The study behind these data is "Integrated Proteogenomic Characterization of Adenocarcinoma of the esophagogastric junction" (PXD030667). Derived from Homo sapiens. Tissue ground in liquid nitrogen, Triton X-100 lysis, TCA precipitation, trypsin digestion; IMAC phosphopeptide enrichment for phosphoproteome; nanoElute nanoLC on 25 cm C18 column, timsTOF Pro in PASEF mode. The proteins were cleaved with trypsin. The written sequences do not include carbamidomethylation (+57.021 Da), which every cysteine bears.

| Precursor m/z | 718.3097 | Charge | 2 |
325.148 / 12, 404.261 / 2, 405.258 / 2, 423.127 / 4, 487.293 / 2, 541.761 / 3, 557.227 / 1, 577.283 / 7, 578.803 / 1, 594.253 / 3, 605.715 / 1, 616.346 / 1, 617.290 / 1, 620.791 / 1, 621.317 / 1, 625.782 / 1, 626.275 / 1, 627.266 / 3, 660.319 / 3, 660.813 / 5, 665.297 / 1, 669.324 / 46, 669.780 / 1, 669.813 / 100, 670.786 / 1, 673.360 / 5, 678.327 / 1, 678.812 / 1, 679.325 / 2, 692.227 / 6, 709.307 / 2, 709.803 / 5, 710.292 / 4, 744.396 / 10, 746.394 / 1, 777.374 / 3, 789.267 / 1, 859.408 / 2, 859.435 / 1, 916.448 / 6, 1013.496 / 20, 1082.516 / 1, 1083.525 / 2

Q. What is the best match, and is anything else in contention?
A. PSAS(+79.97)PGDAGEQAIR
Confidence in the match: 0.99

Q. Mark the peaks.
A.
325.148: b4-H3PO4
423.127: b4
487.293: y4
541.761: y11-H3PO4^2
577.283: y12-H3PO4^2
594.253: b7-H3PO4
616.346: y5
620.791: y13-H3PO4^2
626.275: y12^2
665.297: b8-H3PO4
669.324: prec-H3PO4^2
669.780: y13^2
673.360: y6
692.227: b7
709.307: prec-H2O^2
709.803: prec-NH3^2
744.396: y7
859.435: y8
916.448: y9
1013.496: y10
1082.516: y11-H3PO4
1083.525: y11-H3PO4+i